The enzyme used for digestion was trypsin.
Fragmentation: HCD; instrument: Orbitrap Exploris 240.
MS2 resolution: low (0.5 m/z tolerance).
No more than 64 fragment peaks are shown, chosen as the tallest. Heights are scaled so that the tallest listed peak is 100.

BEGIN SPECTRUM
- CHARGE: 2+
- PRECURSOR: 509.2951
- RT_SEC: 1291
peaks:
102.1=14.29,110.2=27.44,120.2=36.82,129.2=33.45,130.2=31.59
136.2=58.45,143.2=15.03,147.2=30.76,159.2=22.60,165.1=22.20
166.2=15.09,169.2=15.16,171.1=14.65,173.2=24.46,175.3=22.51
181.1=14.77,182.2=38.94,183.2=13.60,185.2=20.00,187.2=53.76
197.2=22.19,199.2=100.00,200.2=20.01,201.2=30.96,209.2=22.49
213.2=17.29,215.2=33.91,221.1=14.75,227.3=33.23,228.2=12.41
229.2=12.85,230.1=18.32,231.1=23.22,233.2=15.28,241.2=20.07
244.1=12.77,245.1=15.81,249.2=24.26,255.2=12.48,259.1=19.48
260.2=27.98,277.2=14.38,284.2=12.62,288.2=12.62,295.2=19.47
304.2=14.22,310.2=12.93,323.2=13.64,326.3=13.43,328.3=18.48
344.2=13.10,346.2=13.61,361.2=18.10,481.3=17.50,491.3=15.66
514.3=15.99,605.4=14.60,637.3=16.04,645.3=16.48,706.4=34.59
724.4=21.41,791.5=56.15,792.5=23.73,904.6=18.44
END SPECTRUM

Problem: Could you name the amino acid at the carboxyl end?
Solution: Lysine, i.e. K.

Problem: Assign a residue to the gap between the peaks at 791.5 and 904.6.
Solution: The gap equals 113.1 and corresponds to leucine or isoleucine (L/I), which has a residue mass of 113.1.

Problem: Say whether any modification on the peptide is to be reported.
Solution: Modifications to report: none.

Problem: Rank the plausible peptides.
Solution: {"ILSVDETIK": 0.99}

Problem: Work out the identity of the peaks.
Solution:
- 199.2: a2
- 791.5: y7
- 129.2: y1-18
- 227.3: b2
- 147.2: y1
- 260.2: y2
- 792.5: y7+i
- 209.2: b2-18
- 904.6: y8
- 361.2: y3
- 605.4: y5

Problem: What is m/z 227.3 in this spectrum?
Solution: m/z 227.3 = b2; the first 2 residues (IL), charge 1+.

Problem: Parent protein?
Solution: T-complex protein 1 subunit eta (550694, A0A7M7H096), residues 512 to 520.

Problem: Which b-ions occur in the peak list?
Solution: b2.

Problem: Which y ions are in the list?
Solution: y1, y2, y3, y5, y7 and y8.